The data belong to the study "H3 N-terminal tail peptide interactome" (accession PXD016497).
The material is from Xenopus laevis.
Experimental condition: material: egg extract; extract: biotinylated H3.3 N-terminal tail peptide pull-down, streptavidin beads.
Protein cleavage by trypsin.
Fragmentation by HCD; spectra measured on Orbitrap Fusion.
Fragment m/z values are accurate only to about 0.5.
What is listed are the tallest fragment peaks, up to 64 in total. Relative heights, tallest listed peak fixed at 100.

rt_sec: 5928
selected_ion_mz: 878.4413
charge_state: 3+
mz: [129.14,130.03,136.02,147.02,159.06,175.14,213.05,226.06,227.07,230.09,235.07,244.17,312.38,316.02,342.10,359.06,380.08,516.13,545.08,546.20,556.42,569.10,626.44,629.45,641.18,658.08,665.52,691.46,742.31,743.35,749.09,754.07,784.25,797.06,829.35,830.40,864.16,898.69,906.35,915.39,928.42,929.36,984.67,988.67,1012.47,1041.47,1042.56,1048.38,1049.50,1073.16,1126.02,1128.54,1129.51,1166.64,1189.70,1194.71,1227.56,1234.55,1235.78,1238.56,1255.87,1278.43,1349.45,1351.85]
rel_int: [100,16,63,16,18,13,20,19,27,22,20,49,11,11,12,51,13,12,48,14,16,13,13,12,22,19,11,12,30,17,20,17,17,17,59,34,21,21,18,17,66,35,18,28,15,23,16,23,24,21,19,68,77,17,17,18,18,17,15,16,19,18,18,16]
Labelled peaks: 1128.54: y(10) | 928.42: y(8) | 829.35: y(7) | 359.06: b(3) | 545.08: b(4) | 929.36: y(8) isotope | 830.40: y(7) isotope | 742.31: y(6) | 988.67: y(17) 2+ | 1041.47: y(9) | 1048.38: b(8) | 230.09: b(2) | 641.18: b(5)-NH3 | 213.05: b(2)-NH3 | 1278.43: b(10) | 1227.56: y(11) | 159.06: W immonium | 915.39: b(7)-H2O or y(16)-H2O 2+ | 743.35: y(6) isotope | 797.06: b(13) 2+ | 1042.56: y(9) isotope | 546.20: b(4) isotope | 175.14: y(1)
What it could be:
1. NDEWIKFDDDKVSIVSPEDILR, probability 99%
Mods: none
Molecular formula: C117H181N29O40
Mass error: +0.0 ppm
Intensity explained: 43%
Bond coverage: 13 of 21
Protein's organism: Xenopus laevis
Precursor neutral mass: 2632.302 Da
Residues the ladder does not order: N1-D2, K6-D8, P17-L21